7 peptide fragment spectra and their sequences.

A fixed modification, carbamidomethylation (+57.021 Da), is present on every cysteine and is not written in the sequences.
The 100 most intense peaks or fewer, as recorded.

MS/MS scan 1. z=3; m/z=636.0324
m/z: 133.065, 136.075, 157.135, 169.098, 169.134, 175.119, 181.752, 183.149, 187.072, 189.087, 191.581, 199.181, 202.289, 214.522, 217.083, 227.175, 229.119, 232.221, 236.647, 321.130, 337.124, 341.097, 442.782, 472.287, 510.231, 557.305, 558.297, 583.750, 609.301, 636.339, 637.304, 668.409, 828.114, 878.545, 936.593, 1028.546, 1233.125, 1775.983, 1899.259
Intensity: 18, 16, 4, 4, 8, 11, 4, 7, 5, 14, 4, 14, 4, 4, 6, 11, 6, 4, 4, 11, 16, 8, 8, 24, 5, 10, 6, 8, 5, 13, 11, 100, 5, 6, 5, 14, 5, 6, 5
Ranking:
  LILQVM[+15.9949]QEGPLPVPSIR (90%)
Formula: C86H148N22O24S
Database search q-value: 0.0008
Neutral mass: 1905.075 Da
Stretches of unproven order: L3-G9, P10-L11, P12-V13, P14-I16
Assignments:
  668.409 y6
  472.287 y4
  1028.546 b9
  199.181 a2
  175.119 y1
  227.175 b2
  1775.983 y16-NH3
  878.545 y8
  187.072 int(EG)
  236.647 y4^2

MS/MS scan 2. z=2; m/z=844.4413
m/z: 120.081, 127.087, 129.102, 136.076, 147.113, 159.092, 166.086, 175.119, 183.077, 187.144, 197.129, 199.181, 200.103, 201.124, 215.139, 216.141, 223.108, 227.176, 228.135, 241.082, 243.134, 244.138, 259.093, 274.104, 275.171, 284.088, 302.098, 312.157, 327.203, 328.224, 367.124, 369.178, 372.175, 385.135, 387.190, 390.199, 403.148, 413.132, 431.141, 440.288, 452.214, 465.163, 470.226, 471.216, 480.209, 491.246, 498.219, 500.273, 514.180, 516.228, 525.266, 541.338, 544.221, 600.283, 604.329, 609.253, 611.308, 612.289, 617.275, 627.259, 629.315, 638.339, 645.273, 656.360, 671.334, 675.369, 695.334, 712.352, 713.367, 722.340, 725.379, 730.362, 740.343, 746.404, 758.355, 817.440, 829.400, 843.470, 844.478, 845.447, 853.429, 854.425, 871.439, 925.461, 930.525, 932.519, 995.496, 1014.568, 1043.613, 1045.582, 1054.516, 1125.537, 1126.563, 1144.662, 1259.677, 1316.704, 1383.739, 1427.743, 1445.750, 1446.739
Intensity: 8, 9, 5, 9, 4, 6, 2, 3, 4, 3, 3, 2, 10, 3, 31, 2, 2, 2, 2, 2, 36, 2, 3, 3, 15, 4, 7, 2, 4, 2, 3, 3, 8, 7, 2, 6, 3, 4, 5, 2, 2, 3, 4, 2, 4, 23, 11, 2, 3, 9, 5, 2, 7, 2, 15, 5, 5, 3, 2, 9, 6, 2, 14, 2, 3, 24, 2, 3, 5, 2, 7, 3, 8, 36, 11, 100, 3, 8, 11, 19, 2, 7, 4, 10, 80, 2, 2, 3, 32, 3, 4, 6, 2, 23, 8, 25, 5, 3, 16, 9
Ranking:
  LEEGDTLIAAAITDGAK (99%)
Formula: C72H122N18O28
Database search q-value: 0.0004
Neutral mass: 1686.868 Da
Stretches of unproven order: L1-E2, G15-A16
Assignments:
  817.440 y9
  930.525 y10
  243.134 b2
  746.404 y8
  1043.613 y11
  215.139 a2
  1316.704 y14
  675.369 y7
  491.246 y5
  1144.662 y12
  1445.750 y15
  604.329 y6
  275.171 y3
  645.273 b6
  758.355 b7
  516.228 a5
  627.259 b6-H2O
  372.175 b3
  1259.677 y13
  740.343 b7-H2O
  302.098 int(EGD)
  544.221 b5
  390.199 y4
  129.102 y1-H2O
  431.141 int(EEGD)
  147.113 y1
  327.203 int(IAAA)
  284.088 int(EGD-H2O)
  871.439 b8
  403.148 int(EGDT)
  730.362 a7
  274.104 int(GDT)
  259.093 int(EE)
  1427.743 y15-H2O
  201.124 y2-NH3
  387.190 int(GDTL)
  227.176 int(LI)
  328.224 int(TLI)
  244.138 b2 isotope
  241.082 int(EE-H2O)
  995.496 b10-H2O
  199.181 int(LI-CO)
  853.429 b8-H2O
  617.275 a6
  216.141 a2 isotope

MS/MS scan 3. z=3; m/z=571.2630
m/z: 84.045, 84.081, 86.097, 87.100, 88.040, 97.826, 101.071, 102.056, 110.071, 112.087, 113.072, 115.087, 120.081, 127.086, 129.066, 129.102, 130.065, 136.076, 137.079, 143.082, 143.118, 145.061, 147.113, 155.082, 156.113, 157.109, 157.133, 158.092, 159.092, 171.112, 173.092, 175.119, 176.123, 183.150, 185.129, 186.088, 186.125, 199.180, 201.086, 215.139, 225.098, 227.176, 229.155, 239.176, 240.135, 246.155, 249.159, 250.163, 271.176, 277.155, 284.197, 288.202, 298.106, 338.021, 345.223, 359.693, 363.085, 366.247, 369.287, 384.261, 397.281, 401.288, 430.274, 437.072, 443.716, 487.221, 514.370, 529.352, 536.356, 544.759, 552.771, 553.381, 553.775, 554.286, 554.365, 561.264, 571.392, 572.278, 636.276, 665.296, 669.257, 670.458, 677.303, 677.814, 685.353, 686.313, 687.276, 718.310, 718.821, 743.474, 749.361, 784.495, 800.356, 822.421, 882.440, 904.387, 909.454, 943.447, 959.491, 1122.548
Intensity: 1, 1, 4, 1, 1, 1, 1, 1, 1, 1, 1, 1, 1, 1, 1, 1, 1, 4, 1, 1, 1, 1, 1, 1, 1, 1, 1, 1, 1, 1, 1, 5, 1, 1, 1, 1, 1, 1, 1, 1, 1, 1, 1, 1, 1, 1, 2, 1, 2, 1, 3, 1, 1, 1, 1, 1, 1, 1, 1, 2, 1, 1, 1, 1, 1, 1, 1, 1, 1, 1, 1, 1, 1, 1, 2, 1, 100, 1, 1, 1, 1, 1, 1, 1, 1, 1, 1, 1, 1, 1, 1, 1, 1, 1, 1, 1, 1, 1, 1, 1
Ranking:
  YIEADFSHIGAM[+15.9949]DAR (98%)
Formula: C74H110N20O25S
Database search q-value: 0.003
Neutral mass: 1710.767 Da
Stretches of unproven order: Y1-I2, E3-S7, G10-D13
Assignments:
  175.119 y1
  86.097 imm(L/I)
  136.076 imm(Y)
  249.159 a2
  246.155 y2
  110.071 imm(H)
  636.276 y6
  572.278 y6-CH4SO
  120.081 imm(F)
  158.092 y1-NH3
  171.112 int(IG)
  143.118 int(IG-CO)
  749.361 y7
  84.045 imm(E-H2O)
  102.056 imm(E)
  101.071 int(GA-CO)
  112.087 imm(R-NH3)
  137.079 imm(Y) isotope
  250.163 a2 isotope
  277.155 b2
  87.100 imm(L/I) isotope
  822.421 y8-CH4SO
  909.454 y9-CH4SO
  718.310 y13^2
  443.716 y8^2
  88.040 imm(D)
  173.092 int(EA-CO)
  129.066 int(GA)
  157.109 y1-H2O
  201.086 int(EA)
  686.313 y13-CH4SO^2
  225.098 int(SH)
  176.123 y1 isotope

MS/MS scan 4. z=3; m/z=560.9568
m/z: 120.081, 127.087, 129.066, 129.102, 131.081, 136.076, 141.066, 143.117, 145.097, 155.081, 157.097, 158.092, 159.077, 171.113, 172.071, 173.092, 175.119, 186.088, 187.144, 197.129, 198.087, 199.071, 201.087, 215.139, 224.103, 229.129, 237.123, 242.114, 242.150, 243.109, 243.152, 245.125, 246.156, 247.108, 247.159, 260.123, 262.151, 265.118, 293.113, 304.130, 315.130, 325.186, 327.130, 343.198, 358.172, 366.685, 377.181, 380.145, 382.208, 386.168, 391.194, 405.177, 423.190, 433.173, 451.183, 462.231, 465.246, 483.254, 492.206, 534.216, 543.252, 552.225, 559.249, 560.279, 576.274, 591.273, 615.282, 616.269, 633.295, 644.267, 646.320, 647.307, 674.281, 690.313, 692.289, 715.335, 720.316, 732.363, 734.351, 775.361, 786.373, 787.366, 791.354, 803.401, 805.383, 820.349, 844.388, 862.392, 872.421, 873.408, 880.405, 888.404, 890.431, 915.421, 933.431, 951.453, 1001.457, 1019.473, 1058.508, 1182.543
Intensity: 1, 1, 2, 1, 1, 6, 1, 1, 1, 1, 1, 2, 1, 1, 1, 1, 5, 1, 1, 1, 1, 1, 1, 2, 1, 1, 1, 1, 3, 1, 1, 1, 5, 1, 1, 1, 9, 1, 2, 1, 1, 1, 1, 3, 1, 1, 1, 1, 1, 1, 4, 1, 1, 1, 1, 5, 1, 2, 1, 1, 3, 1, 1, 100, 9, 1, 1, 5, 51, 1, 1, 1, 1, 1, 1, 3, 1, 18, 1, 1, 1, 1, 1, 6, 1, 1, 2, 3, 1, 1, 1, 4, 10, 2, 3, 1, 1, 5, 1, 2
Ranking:
  TAISLHAVPAEVDDSR (90%)
Formula: C71H117N21O26
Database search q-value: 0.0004
Neutral mass: 1679.849 Da
Stretches of unproven order: T1-A2, I3-H6, A7-V8
Assignments:
  262.151 y2
  175.119 y1
  888.404 y8
  158.092 y1-NH3
  791.354 y7
  145.097 a2
  646.320 y12-NH3^2
  591.273 y5
  155.081 b2-H2O
  173.092 b2
  245.125 y2-NH3
  492.206 y4
  720.316 y6
  377.181 y3
  1058.508 y10

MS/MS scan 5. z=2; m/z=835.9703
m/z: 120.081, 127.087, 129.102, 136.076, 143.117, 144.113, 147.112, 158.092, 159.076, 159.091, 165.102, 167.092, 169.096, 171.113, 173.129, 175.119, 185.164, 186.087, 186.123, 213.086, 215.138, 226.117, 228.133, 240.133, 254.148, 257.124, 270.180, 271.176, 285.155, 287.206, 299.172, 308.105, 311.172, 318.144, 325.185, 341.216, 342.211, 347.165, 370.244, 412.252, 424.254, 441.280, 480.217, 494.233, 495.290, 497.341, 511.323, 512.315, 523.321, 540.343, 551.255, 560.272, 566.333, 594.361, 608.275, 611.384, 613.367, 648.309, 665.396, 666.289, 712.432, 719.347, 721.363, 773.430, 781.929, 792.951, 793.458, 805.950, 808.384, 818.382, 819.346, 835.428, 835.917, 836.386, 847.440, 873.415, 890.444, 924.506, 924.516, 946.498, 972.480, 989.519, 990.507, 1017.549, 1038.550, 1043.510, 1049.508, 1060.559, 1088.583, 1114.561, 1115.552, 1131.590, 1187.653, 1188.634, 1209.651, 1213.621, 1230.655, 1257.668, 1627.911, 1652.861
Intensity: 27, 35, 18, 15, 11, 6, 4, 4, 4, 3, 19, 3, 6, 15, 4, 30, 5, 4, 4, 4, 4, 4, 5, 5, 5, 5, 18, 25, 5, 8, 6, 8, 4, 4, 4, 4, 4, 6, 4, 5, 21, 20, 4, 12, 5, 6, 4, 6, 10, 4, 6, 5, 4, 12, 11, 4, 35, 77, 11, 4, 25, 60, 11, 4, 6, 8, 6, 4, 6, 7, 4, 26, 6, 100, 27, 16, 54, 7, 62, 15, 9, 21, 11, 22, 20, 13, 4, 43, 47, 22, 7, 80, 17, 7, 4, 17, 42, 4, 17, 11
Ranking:
  AVAKALGLKCVEQQR (95%)
Formula: C71H127N23O21S
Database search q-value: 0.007
Neutral mass: 1669.926 Da
Stretches of unproven order: A1-V2, A3-K4, L6-G7, L8-V11, E12-Q14
Assignments:
  1060.559 y8
  1230.655 y10
  175.119 y1
  424.254 b5-NH3
  441.280 b5
  1213.621 y10-NH3
  171.113 b2
  594.361 b7-NH3
  143.117 a2
  560.272 y4
  158.092 y1-NH3
  611.384 b7
  370.244 b4

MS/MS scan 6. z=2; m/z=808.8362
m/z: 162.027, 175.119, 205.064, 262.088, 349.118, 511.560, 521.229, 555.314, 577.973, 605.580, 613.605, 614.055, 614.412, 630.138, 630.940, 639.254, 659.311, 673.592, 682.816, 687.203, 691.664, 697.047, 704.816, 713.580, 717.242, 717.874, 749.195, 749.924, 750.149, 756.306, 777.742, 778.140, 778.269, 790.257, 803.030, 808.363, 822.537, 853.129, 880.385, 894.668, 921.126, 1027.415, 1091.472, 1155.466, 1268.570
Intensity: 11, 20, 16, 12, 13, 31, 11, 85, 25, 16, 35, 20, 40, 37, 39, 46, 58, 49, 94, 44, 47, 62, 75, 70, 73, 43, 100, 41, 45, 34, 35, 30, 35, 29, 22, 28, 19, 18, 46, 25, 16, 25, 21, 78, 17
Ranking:
  GM[+15.9949]GSLGAM[+15.9949]SGSQGSSDR (90%)
Formula: C59H101N21O28S2
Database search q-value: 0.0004
Neutral mass: 1615.658 Da
Stretches of unproven order: G1-M2, G6-A7, S9-Q12, G13-D16
Assignments:
  1155.466 y12
  880.385 y9
  1027.415 y10
  1091.472 y12-CH4SO
  175.119 y1
  1268.570 y13
  205.064 b2
  349.118 b4
  262.088 b3
  521.229 y5

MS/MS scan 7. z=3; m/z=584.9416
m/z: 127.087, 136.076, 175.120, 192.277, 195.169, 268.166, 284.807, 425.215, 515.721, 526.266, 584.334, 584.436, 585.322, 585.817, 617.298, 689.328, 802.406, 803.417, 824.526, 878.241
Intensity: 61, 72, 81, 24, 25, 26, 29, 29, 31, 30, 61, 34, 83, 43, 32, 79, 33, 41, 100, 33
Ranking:
  IEYSSDQGALYTSYR (90%)
Formula: C77H113N19O28
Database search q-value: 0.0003
Neutral mass: 1751.803 Da
Stretches of unproven order: I1-A9, S13-Y14
Assignments:
  175.120 y1
  689.328 y5
  136.076 imm(Y)
  802.406 y6
  526.266 y4
  425.215 y3

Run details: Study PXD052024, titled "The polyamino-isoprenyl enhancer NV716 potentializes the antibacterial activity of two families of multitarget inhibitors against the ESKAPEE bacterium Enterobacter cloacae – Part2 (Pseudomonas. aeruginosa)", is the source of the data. The origin of the sample is Pseudomonas aeruginosa BWHPSA046. The digesting enzyme was trypsin. Instrument = Q Exactive Plus. Fragments with a clear isotope pattern were recalculated as singly charged ions.